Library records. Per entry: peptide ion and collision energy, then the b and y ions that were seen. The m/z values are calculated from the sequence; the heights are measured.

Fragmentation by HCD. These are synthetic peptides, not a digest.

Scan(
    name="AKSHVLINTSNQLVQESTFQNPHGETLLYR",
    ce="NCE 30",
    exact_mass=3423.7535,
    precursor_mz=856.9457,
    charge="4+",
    peak_mz=[175.119,200.139,424.230,451.266,494.764,523.299,543.291,583.320,636.383,647.349,665.398,737.875,749.467,788.399,831.915,851.462,896.437,960.466,976.016,988.521,1010.000,1085.574,1199.617,1327.675],
    i=[42,16,12,13,21,26,11,14,19,31,26,29,26,15,29,58,21,21,15,30,26,100,43,20],
    ion=["y1","b2","b4","y3","y8++","b5","y9++","b11++","b6","b12++","y5","y12++","b7","y13++","y14++","y7","y15++","y16++","b18++","y8","y17++","y9","y10","y11"]
)

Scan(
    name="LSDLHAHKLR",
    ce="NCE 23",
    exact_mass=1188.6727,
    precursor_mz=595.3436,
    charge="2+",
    peak_mz=[175.119,288.203,316.150,381.230,416.298,437.772,495.286,538.802,553.357,566.293,624.394,637.330,761.453],
    i=[43,22,26,26,19,100,28,28,34,31,48,31,35],
    ion=["y1","y2","b3","y6++","y3","y7++","y8++","y9++","y4","b5","y5","b6","y6"]
)

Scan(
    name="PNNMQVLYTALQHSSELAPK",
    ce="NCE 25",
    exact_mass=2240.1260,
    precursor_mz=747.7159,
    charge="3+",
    peak_mz=[147.113,212.103,244.166,315.203,326.146,428.287,434.730,457.186,498.759,555.301,585.245,590.820,641.344,644.361,684.313,722.875,731.393,755.877,779.417,797.397,799.393,828.951,868.452,892.981,907.431,958.501,960.461,963.973,996.511,999.491,1015.522,1072.544,1109.595,1132.546,1180.632,1281.680,1373.688],
    i=[13,69,100,14,50,19,31,25,7,18,22,14,27,13,29,37,36,22,76,15,11,58,46,63,16,30,11,14,21,29,68,37,12,9,10,10,8],
    ion=["y1","b2","y2","y3","b3","y4","y8++","b4","y9++","y10++","b5","y11++","y12++","y6","b6","y13++","y7","b13++","y14++","b7","b14++","y15++","y8","y16++","b16++","y17++","b8","b17++","y9","b18++","y18++","y19++","y10","b10","y11","y12","b12"]
)

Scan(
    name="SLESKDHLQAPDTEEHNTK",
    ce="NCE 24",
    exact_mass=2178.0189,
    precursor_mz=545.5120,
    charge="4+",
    peak_mz=[147.113,201.123,250.135,314.656,330.166,362.203,379.177,399.193,429.701,441.218,455.735,461.556,499.262,507.243,519.764,535.741,555.283,571.260,588.283,617.294,628.305,635.289,644.629,660.308,660.320,661.323,678.312,691.831,711.847,776.368,797.379,840.889,1070.475],
    i=[3,35,4,9,5,3,2,5,33,1,10,9,8,4,8,17,9,12,4,32,9,11,3,100,100,44,5,4,5,7,6,2,3],
    ion=["y1","b2","y4++","y5++","b3","y3","y6++","b7++","y7++","b12+++","b8++","y12+++","y4","y13+++","b9++","y9++","b10++","y10++","y15+++","y16+++","y5","y11++","b17+++","y17+++","b6","b12++","b18+++","y12++","b13++","b14++","b7","b15++","y9"]
)

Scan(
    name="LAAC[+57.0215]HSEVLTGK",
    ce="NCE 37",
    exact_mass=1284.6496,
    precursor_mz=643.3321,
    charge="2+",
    peak_mz=[147.113,185.128,204.134,256.166,305.182,385.169,416.196,418.266,435.738,515.753,517.334,551.271,553.255,586.790,640.287,646.377,733.409,769.330,868.398,870.468,981.482,1030.499,1101.536,1172.573],
    i=[44,78,100,20,90,5,6,28,35,20,16,19,17,21,16,12,48,48,60,43,14,11,12,2],
    ion=["y1","b2","y2","b3","y3","b7++","b4","y4","y8++","y9++","y5","y10++","b5","y11++","b6","y6","y7","b7","b8","y8","b9","y9","y10","y11"]
)

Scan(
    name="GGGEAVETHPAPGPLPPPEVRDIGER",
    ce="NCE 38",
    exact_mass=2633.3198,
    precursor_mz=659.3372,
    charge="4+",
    peak_mz=[115.050,172.072,175.119,181.095,301.114,304.162,357.524,361.183,372.151,389.875,422.226,422.735,471.220,474.267,511.279,535.783,543.630,567.309,584.309,589.294,632.836,645.346,689.378,722.043,734.365,737.904,755.066,766.415,778.745,814.941,838.369,844.464,850.460,898.986,967.516,1006.459,1018.040,1070.559,1160.533,1167.612,1167.614,1264.664,1377.749],
    i=[13,15,24,1,11,1,1,2,7,5,12,17,2,37,3,9,6,1,32,4,100,3,6,2,1,10,4,14,7,59,3,3,12,66,3,3,2,3,2,4,4,6,1],
    ion=["b2","b3","y1","y3++","b4","y2","y9+++","y3","b5","y10+++","y11+++","y7++","b6","y4","y14+++","y9++","y15+++","y16+++","y10++","y5","y11++","y18+++","y12++","y20+++","b16++","y13++","y21+++","y14++","y22+++","y15++","b9","y7","y16++","y17++","y18++","b11","y19++","y9","b13","y10","y22++","y11","y12"]
)

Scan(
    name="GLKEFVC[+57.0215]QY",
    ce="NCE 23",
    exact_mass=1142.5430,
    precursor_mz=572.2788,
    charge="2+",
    peak_mz=[171.113,182.081,299.208,310.140,337.697,417.713,428.250,470.170,481.742,543.768,569.239,575.319,674.387,716.307,834.418,845.350,962.476,973.445],
    i=[11,38,7,34,4,16,11,70,16,1,13,32,100,4,48,10,39,22],
    ion=["b2","y1","b3","y2","b6++","b7++","b4","y3","b8++","y8++","y4","b5","b6","y5","b7","y6","b8","y7"]
)

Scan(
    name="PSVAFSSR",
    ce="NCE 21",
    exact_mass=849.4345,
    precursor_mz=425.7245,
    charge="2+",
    peak_mz=[175.119,185.092,262.151,284.160,333.682,349.183,355.198,496.251,502.266,567.289,589.298,666.357,753.389],
    i=[6,61,3,30,4,19,26,53,6,100,6,86,85],
    ion=["y1","b2","y2","b3","y6++","y3","b4","y4","b5","y5","b6","y6","y7"]
)

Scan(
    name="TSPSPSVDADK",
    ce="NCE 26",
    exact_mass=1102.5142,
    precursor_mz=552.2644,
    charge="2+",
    peak_mz=[147.113,189.087,333.177,366.182,373.172,409.698,448.204,458.225,501.741,547.272,634.304,731.357,818.389,915.442],
    i=[1,11,1,6,1,1,1,100,4,1,1,16,4,18],
    ion=["y1","b2","y3","y7++","b4","y8++","y4","y9++","y10++","y5","y6","y7","y8","y9"]
)

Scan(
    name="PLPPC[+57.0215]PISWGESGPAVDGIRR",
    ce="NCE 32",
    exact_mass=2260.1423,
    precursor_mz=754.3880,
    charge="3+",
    peak_mz=[175.119,211.144,251.166,308.197,442.259,501.326,514.286,607.318,700.357,743.873,848.942,928.957,977.484,1026.010,1082.552],
    i=[42,45,49,12,13,30,19,14,11,29,100,30,79,72,11],
    ion=["y1","b2","y4++","b3","y8++","y4","y10++","y12++","y13++","y14++","y16++","y17++","y18++","y19++","y20++"]
)

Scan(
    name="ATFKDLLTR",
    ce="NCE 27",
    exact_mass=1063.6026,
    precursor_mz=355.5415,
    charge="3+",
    peak_mz=[173.092,175.119,195.129,276.167,373.232,389.251,446.766,497.290,502.335,563.282,617.362,676.366,745.457,892.525],
    i=[13,15,2,66,31,37,26,22,25,11,100,12,37,2],
    ion=["b2","y1","y3++","y2","y6++","y3","y7++","y8++","y4","b5","y5","b6","y6","y7"]
)

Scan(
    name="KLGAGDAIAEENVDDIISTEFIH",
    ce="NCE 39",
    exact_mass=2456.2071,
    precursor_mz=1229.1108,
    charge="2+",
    peak_mz=[156.077,242.186,269.161,299.208,370.245,416.229,427.266,528.272,542.293,545.272,613.330,634.828,646.320,692.341,726.414,733.352,749.855,797.452,806.397,846.436,926.494,959.520,1055.537,1074.547,1169.580,1268.648,1383.675,1498.702],
    i=[100,2,24,2,4,11,3,3,11,5,11,5,5,1,17,9,4,8,1,3,8,2,6,1,5,1,1,2],
    ion=["y1","b2","y2","b3","b4","y3","b5","b11++","b6","y4","b7","b13++","y5","b14++","b8","y6","b15++","b9","b16++","y7","b10","y8","b11","y9","b12","b13","b14","b15"]
)

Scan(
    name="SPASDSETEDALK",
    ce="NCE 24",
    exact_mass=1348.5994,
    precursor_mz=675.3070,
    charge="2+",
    peak_mz=[147.113,185.092,256.129,260.197,331.234,343.161,446.261,458.188,504.230,545.220,575.304,583.265,631.791,674.263,676.351,775.310,805.394,892.426,904.353,1007.453,1019.380,1090.417,1094.485,1165.522,1203.501],
    i=[16,42,58,9,13,28,10,29,1,6,6,14,100,11,38,1,16,42,5,54,9,9,85,56,6],
    ion=["y1","b2","b3","y2","y3","b4","y4","b5","y9++","b6","y5","y11++","y12++","b7","y6","b8","y7","y8","b9","y9","b10","b11","y10","y11","b12"]
)

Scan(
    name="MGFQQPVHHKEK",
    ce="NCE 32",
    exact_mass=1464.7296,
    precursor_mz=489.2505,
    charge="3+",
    peak_mz=[147.113,189.069,271.158,276.155,336.138,339.688,389.222,404.250,437.748,464.196,501.778,541.309,565.807,592.255,595.798,639.341,667.852,678.368,777.437,874.489,1002.548,1130.607],
    i=[9,20,1,6,7,5,1,13,17,3,4,28,10,4,1,21,100,25,5,86,5,1],
    ion=["y1","b2","y4++","y2","b3","y5++","y6++","y3","y7++","b4","y8++","y4","y9++","b5","b10++","y10++","y11++","y5","y6","y7","y8","y9"]
)